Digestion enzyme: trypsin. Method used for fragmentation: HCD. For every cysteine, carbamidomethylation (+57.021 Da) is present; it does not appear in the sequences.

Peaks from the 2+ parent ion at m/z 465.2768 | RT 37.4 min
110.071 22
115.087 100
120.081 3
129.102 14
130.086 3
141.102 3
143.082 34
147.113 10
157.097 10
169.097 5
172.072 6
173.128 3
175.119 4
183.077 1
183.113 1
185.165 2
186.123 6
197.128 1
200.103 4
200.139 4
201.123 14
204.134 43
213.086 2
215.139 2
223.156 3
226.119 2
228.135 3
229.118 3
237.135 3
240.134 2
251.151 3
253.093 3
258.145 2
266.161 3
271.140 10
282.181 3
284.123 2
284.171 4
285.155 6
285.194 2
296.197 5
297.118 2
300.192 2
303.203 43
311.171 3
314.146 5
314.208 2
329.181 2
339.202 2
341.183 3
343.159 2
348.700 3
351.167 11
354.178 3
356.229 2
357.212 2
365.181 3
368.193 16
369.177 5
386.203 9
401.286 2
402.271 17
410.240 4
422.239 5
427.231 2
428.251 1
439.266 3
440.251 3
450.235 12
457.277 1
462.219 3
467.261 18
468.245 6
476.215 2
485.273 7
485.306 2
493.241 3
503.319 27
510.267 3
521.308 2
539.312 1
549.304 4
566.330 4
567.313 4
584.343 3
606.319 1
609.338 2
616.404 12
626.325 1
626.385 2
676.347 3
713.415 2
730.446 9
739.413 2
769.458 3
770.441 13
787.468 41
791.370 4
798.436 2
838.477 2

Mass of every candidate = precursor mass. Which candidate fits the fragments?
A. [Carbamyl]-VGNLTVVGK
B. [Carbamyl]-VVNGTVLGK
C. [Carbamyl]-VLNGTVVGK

A, that is, [Carbamyl]-VGNLTVVGK.

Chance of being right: 99%
Labelled peaks:
- y1+, 147.11
- y2+, 204.13
- y3+, 303.20
- y4+, 402.27
- y5+, 503.32
- y6+, 616.40
- y7+, 730.45
- y8+, 787.47
- b1+, 143.08
- b2+, 200.10
- b3+, 314.15
- b4+, 427.23
- y1-H2O+, 129.10
- y1-NH3+, 130.09
- y2-H2O+, 186.12
- y3-H2O+, 285.19
- y5-H2O+, 485.31
- y6-NH3++, 300.19
- y7-NH3+, 713.42
- y7-NH3++, 357.21
- y8-H2O+, 769.46
- y8-NH3+, 770.44
- b3-NH3+, 297.12
- b5-H2O+, 510.27
- b6-H2O+, 609.34
- a1+, 115.09
- int(VG), 157.10
- int(GN), 172.07
- int(TV-CO), 173.13
- int(TV-H2O), 183.11
- int(LT-H2O), 197.13
- int(NL-CO), 200.14
- int(TV), 201.12
- int(LT), 215.14
- int(NL), 228.14
- int(GNL), 285.16
- int(LTV-H2O), 296.20
- int(NLT-H2O), 311.17
- int(LTV), 314.21
- int(NLT), 329.18
- int(GNLT), 386.20
- int(NLTV), 428.25